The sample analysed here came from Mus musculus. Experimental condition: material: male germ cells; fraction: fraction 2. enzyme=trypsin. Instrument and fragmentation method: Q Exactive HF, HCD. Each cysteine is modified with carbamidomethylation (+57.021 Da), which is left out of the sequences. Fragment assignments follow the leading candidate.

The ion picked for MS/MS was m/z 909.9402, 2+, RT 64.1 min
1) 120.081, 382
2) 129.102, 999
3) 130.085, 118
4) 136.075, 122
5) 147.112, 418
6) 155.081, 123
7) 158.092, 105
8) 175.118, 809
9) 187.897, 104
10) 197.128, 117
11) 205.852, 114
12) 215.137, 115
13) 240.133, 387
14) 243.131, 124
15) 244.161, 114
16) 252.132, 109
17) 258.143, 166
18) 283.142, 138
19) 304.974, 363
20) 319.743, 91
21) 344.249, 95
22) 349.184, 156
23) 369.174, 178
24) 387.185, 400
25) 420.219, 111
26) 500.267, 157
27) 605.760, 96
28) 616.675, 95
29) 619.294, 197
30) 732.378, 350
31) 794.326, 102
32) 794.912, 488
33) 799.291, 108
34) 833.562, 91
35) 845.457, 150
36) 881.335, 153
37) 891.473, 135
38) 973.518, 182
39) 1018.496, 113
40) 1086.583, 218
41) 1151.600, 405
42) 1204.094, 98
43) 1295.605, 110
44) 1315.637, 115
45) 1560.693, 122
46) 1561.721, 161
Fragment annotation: y1 at 175.118, y5 at 619.294, y6 at 732.378, y7 at 845.457, y8 at 973.518, y13 at 1561.721, b2 at 258.143, b3 at 387.185, y1-17 at 158.092, b2-18 at 240.133, b3-18 at 369.174
Top hit: EKEDCALQLLMAQNR, 99%
Mods: only the fixed ones
Elemental formula: C74H127N23O26S2
Error: -5.8 ppm
Explained intensity: 32%
Backbone bonds with an ion: 7 of 14
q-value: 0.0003
Protein's organism: Mus musculus